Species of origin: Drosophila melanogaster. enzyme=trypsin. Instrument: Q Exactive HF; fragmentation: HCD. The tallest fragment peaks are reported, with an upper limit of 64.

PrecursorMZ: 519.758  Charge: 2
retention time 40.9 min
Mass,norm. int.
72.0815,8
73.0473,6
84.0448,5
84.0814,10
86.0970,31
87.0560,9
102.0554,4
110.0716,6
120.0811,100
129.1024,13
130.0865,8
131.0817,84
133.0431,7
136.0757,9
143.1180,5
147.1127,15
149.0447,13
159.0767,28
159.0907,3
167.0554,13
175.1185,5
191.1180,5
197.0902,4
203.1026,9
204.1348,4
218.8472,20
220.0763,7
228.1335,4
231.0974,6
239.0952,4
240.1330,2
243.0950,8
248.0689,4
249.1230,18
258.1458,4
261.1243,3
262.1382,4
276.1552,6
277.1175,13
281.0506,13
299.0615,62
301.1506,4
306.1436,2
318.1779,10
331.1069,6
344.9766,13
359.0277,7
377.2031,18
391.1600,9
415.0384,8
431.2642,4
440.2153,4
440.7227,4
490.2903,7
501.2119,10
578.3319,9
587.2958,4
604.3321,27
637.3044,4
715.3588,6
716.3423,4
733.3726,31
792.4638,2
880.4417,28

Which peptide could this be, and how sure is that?
* SAFENLTEK, 99%

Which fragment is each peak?
ion	m/z
Imm-E-H2O	84.0448
Imm-K-NH3	84.0814
Imm-L/I	86.0970
Imm-N	87.0560
Imm-E	102.0554
Imm-F	120.0811
y1-H2O+	129.1024
y1-NH3+	130.0865
a2+	131.0817
y1+	147.1127
b2+	159.0767
internal-TE-CO	203.1026
internal-NL	228.1335
internal-TE	231.0974
internal-FE-CO	249.1230
y2-H2O+	258.1458
y2+	276.1552
internal-FE	277.1175
b3+	306.1436
y3+	377.2031
internal-FEN	391.1600
y7++	440.7227
y4+	490.2903
y5+	604.3321
y6-H2O+	715.3588
y6-NH3+	716.3423
y6+	733.3726
y7+	880.4417
Probably mixed in: C(+57.02)STIFINGK [z=2] - y2+ 204.1348, b2+ 248.0689, y3+ 318.1779, y4+ 431.2642, y5+ 578.3319, y7+ 792.4638